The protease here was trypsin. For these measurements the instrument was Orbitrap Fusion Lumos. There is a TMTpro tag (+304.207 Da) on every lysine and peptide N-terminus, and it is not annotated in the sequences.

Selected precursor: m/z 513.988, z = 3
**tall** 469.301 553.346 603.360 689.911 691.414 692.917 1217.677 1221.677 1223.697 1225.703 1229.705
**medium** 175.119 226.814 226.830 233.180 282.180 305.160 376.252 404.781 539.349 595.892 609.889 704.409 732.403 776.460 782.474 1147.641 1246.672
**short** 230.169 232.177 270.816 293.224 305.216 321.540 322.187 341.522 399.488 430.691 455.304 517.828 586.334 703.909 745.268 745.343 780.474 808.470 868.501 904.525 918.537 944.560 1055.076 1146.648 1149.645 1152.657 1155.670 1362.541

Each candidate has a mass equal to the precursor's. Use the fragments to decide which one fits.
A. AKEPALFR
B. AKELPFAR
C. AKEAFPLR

A
Matched b and y ions by option: 10 for A, 6 for B and 6 for C.

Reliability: 99%
Assignments: {"y5": 603.360, "b5^2": 553.346, "b3^2": 469.301, "y1": 175.119, "b6^2": 609.889, "y2-17": 305.160, "b1": 376.252, "y6": 732.403, "b2^2": 404.781, "internal PAL": 282.180, "y5-17": 586.334, "b4^2": 517.828, "intact tag": 305.216, "y2": 322.187}